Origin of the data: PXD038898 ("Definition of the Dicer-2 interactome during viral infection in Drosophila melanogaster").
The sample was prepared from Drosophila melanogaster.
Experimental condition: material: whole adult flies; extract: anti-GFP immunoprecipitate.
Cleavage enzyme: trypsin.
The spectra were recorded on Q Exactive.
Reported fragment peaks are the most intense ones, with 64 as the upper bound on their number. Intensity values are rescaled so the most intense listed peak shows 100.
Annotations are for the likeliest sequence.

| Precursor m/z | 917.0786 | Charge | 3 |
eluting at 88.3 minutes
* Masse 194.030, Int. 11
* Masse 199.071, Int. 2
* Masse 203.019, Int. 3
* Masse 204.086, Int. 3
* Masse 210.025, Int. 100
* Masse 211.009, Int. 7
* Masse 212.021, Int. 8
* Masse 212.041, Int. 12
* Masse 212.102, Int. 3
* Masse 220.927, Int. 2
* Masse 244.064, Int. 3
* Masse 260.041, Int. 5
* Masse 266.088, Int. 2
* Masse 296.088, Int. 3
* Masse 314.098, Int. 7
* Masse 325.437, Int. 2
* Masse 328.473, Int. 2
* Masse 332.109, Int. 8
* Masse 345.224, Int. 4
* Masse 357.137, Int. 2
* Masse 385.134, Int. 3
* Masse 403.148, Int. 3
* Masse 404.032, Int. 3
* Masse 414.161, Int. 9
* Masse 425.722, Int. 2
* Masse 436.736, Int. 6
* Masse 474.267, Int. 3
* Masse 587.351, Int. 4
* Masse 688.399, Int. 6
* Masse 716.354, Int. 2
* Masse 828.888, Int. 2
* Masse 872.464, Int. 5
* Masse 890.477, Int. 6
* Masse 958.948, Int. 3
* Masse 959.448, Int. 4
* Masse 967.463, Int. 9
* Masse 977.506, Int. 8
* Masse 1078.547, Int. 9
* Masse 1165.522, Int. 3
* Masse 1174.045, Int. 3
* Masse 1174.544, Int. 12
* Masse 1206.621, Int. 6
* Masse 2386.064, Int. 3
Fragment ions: y_3 +GLR 345.22 | y_4 +E 474.27 | y_5 +L 587.35 | y_6 +T 688.40 | y_7 +W[Oxidation] 890.48 | y_8 +S 977.51 | y_9 +T 1078.55 | y_11 +GA 1206.62 | y_18++ 967.46 | y_22++ 1174.05 | b_3 +ESD 332.11 | b_4 +A 403.15 | y_7-H2O 872.46 | y_7-H2O++ 436.74 | y_13-H2O++ 716.35 | y_18-NH3++ 958.95 | y_22-NH3++ 1165.52 | b_2-H2O 199.07 | b_3-H2O 314.10 | b_4-H2O 385.13 | internal PNSD 414.16 | y_18-NH3++ isotope 959.45
Peptide: ESDAPNSDPKDSGENGATSW[Oxidation]TLEGLR - 40%